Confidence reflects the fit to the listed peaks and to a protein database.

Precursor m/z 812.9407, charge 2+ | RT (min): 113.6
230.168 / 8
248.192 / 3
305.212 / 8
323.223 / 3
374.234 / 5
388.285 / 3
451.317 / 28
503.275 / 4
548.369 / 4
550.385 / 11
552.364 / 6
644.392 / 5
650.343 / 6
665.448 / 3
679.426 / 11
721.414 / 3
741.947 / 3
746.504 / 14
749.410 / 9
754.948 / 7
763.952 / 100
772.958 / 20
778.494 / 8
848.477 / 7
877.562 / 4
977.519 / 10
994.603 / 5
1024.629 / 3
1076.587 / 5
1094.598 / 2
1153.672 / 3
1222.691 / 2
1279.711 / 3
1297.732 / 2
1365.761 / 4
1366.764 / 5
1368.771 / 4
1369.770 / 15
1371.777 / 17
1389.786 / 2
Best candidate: (tmtpro)-S(ph)EFVVEVK(tmtpro)
Estimated probability: 0.99
PTMs: a TMTpro tag on the N-terminus, phosphorylation on S1 and a TMTpro tag on K8
Formula: C59[13C]14H120N11[15N]4O23P
Error: -6.3 ppm
Explained intensity: 59%
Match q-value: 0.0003
Order not shown by the fragments: none
Identified fragments: 451.317 y1 +K(tmtpro), 550.385 y2 +V, 679.426 y3 +E, 778.494 y4 +V, 877.562 y5 +V, 1024.629 y6 +F, 1153.672 y7 +E, 503.275 b2-H3PO4, 650.343 b3-H3PO4, 749.410 b4-H3PO4, 848.477 b5-H3PO4, 977.519 b6-H3PO4, 1076.587 b7-H3PO4, 763.952 prec-H3PO4^2+, 305.212 intact tag

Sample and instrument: The sample: fraction: 6. Digestion of the proteins employed trypsin. Fragmented by HCD.